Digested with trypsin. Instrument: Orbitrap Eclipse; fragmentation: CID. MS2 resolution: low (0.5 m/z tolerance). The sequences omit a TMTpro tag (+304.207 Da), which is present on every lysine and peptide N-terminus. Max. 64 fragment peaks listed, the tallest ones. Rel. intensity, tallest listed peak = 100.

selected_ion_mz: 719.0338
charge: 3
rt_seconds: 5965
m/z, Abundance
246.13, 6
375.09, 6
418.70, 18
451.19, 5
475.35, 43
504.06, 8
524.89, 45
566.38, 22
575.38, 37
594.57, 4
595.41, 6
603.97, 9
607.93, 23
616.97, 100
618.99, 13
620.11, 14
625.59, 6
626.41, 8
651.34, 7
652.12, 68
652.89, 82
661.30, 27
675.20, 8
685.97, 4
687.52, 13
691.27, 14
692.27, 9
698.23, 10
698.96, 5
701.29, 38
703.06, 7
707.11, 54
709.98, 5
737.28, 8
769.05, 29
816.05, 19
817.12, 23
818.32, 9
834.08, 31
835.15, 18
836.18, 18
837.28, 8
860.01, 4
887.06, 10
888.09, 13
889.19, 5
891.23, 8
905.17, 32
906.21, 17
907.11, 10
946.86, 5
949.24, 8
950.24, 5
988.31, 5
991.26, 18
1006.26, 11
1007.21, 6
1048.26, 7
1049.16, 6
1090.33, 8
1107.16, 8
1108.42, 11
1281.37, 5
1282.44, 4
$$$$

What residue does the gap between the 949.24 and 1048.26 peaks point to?
Measured gap 99.02 versus residue mass 99.07: a match to valine (V).

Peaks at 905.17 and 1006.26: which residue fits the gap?
Difference 101.09, in line with threonine (T) (residue mass 101.05).

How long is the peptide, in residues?
Residues: 17.

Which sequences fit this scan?
GM[Oxidation]DIVIVTTANTDEEAR (99%)

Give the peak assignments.
y2 246.13
y3 375.09
b5^2 418.70
b6^2 475.35
y4 504.06
b7^2 524.89
b8-H2O^2 566.38
b8^2 575.38
y11-H2O^2 594.57
y11^2 603.97
b9-H2O^2 616.97
y5 618.99
b9^2 625.59
b10-H2O^2 652.12
b10^2 661.30
y6-NH3 703.06
b4 737.28
b12^2 769.05
y7-H2O 816.05
y7-NH3 or b13-H2O^2 817.12
y7 834.08
y7 13C 835.15
y8-NH3 or y16-H2O^2 888.09
b14^2 891.23
y8 905.17
y8 13C 906.21
b6 949.24
b6 13C 950.24
y9-H2O 988.31
b16^2 991.26
y9 1006.26
y9 13C 1007.21
b7 1048.26
y10-NH3 1090.33
y10 1107.16

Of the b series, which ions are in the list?
b4, b5, b6, b7, b8, b9, b10, b12, b14 and b16.

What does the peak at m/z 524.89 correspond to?
That peak, m/z 524.89, is b7^2: the first 7 residues (GMDIVIV), charge 2+.

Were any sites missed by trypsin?
No site was missed.